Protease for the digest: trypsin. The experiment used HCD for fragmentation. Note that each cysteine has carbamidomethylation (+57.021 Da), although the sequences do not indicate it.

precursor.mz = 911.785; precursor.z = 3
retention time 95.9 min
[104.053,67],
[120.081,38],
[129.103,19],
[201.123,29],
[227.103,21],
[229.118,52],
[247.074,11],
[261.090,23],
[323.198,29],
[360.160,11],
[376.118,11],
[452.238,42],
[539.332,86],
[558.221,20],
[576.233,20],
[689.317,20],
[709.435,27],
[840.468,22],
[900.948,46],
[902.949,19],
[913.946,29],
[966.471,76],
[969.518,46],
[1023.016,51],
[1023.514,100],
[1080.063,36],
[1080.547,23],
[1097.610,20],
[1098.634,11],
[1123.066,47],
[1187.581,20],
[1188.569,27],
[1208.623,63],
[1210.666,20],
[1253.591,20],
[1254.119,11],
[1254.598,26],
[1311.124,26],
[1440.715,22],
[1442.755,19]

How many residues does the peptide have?
Residues: 24.

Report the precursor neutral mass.
M = (m/z − 1.00728) × 3 = 2732.333 Da.

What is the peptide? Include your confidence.
IDMESLLMCTVDDLKEMGIPLGPR
Confidence: near certain, 99%
Next best: none found

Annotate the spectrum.
Imm-M (104.053) | a2 (201.123) | b2 (229.118) | internal DM (247.074) | internal ME (261.090) | b3 (360.160) | internal DME (376.118) | y5 (539.332) | b5-H2O (558.221) | b5 (576.233) | b6 (689.317) | y7 (709.435) | y8 (840.468) | y16 2+ (900.948) | y17 2+ (966.471) | y9 (969.518) | y18 2+ (1023.016) | y18 2+ iso1 (1023.514) | y10 (1097.610) | y20 2+ (1123.066) | y21 2+ (1187.581)

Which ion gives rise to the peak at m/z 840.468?
m/z 840.468 is due to y8, that is, the last 8 residues (MGIPLGPR), charge 1+.

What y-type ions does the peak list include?
y5, y7, y8, y9, y10, y16, y17, y18, y20 and y21.

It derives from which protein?
SEC23-interacting protein (SEC23IP, Q9Y6Y8), residues 670 to 693.

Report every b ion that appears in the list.
b2, b3, b5 and b6.